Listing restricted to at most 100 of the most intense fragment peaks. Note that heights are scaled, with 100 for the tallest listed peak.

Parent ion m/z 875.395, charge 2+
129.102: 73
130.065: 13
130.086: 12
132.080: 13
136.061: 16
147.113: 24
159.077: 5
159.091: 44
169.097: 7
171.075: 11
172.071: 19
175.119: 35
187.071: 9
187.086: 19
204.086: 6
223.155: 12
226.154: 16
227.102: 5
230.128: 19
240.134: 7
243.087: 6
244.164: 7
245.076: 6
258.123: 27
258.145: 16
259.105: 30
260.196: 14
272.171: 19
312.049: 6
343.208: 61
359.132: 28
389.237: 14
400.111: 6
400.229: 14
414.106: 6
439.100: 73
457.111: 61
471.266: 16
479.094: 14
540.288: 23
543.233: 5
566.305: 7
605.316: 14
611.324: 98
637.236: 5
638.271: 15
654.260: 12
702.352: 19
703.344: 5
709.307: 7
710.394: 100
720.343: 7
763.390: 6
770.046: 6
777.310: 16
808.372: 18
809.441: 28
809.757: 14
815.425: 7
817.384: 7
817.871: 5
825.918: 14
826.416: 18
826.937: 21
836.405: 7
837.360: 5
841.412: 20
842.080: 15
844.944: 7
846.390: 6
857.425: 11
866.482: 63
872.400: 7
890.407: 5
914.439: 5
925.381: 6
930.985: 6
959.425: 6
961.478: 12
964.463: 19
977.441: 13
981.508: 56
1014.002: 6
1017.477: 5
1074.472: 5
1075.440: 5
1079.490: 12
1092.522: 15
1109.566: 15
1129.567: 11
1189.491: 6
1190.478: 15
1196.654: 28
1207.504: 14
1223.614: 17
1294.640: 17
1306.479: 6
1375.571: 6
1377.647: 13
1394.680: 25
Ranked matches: {"AWGNNQDGVVAS[Phospho]QPAR": "90%"}
Mods: phosphorylation on S12 | Calculated mass: 1748.7632 Da | Matched intensity: 42% | Precursor neutral mass: 1748.775 Da
Fragment ions: immonium W (159.091), internal PA (169.097), internal GN (172.071), y1+ (175.119), a2+ (230.128), b2+ (258.123), y3+ (343.208), y4+ (471.266), y5-H3PO4+ (540.288), b5+ (543.233), y6-H3PO4+ (611.324), y5+ (638.271), b6-NH3+ (654.260), y6+ (709.307), y7-H3PO4+ (710.394), y7+ (808.372), precursor-H3PO4++ (826.416), y9-H3PO4+ (866.482), y8-NH3+ (890.407), b9-NH3+ (925.381), y9+ (964.463), y10-H3PO4+ (981.508), y10+ (1079.490), y11-H3PO4+ (1109.566), y12-H3PO4+ (1223.614), y14-H3PO4+ (1394.680)

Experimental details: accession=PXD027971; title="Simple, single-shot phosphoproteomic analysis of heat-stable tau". Organisms in this study: Macaca mulatta and Rattus norvegicus. Experimental condition: material: dorsolateral prefrontal cortex; time: 25.3 years of age; age group: aged; extract: heat-stable fraction, TiO2 phosphopeptide enrichment. The digesting enzyme was trypsin. Acquisition was done on Q Exactive.